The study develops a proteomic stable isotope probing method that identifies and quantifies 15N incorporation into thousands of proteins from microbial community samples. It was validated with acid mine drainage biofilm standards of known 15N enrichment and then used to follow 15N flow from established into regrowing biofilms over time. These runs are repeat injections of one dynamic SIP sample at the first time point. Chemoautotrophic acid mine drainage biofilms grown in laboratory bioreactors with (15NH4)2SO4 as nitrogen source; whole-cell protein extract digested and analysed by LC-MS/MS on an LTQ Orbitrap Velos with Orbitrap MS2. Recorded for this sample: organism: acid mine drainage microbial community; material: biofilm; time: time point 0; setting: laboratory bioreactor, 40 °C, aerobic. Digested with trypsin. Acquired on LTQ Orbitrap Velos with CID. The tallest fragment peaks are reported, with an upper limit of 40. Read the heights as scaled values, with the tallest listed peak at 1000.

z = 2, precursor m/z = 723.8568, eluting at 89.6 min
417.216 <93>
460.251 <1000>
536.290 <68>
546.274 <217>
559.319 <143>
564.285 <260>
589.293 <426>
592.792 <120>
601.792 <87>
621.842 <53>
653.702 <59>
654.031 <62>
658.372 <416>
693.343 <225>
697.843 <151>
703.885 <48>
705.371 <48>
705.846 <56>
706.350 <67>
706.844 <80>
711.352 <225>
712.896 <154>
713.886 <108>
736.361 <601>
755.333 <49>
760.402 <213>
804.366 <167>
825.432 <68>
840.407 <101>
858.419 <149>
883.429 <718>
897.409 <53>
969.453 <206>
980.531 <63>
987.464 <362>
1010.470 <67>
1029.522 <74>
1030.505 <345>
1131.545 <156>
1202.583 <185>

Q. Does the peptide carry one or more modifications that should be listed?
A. No, nothing to report.

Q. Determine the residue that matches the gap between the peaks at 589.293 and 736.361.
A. The two peaks differ by 147.068; this matches phenylalanine (F), residue mass 147.068.

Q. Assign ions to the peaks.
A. 460.251 y4; 589.293 y5; 736.361 y6; 883.429 y7; 1030.505 y8; 1131.545 y9; 1202.583 y10; 601.792 y10^2; 417.216 b4; 564.285 b5; 711.352 b6; 858.419 b7; 987.464 b8; 592.792 y10-18^2; 546.274 b5-18; 693.343 b6-18; 840.407 b7-18; 969.453 b8-18; 536.290 a5

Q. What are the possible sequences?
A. IMATFFFEPSTR (prob. 99%)

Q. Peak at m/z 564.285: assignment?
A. m/z 564.285 is assigned as b5, that is, the first 5 residues (IMATF), charge 1+.

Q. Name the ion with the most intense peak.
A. The peak at m/z 460.251 belongs to y4, i.e. the last 4 residues (PSTR), charge 1+.

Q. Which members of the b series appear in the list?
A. b4, b5, b6, b7 and b8.

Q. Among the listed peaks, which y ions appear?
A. y4, y5, y6, y7, y8, y9 and y10.